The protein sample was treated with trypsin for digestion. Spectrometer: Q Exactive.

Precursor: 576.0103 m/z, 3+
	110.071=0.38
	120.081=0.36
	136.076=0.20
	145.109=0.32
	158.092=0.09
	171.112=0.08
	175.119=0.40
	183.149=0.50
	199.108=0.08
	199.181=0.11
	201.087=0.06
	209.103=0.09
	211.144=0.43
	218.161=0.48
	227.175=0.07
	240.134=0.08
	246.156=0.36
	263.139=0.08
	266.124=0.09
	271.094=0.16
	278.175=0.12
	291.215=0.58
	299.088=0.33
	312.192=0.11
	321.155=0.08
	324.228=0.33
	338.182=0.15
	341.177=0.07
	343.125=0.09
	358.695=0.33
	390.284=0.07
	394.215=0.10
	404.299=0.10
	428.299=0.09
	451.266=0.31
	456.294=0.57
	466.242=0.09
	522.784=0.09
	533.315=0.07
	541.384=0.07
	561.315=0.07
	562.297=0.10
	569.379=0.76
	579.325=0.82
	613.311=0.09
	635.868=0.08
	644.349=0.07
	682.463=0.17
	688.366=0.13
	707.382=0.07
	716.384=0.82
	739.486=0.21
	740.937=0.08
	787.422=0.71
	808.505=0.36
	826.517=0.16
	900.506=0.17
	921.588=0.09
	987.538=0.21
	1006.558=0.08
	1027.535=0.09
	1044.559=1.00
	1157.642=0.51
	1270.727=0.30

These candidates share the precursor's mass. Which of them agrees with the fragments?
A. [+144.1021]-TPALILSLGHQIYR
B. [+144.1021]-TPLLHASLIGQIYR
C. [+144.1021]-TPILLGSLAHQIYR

C, peptide [+144.1021]-TPILLGSLAHQIYR. The counts of b and y ions that match are 8 for A, 11 for B and 22 for C.

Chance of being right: 0.99
Labelled peaks:
110.071: immonium H
136.076: immonium Y
145.109: whole tag
158.092: y1-NH3
171.112: int LG
175.119: y1
183.149: int PI-CO
199.181: int IL-CO
209.103: int AH
211.144: int PI
218.161: a1
227.175: int IL
246.156: b1
266.124: int HQ
321.155: y2-NH3
324.228: int PIL
338.182: y2
358.695: y5++
394.215: y6++
428.299: a3
451.266: y3
456.294: b3
522.784: y9++
541.384: a4
561.315: y4-H2O
562.297: y4-NH3
569.379: b4
579.325: y4
635.868: y11++
682.463: b5
716.384: y5
739.486: b6
740.937: y13++
787.422: y6
808.505: b7-H2O
826.517: b7
900.506: y7
921.588: b8-H2O
987.538: y8
1027.535: y9-NH3
1044.559: y9
1157.642: y10
1270.727: y11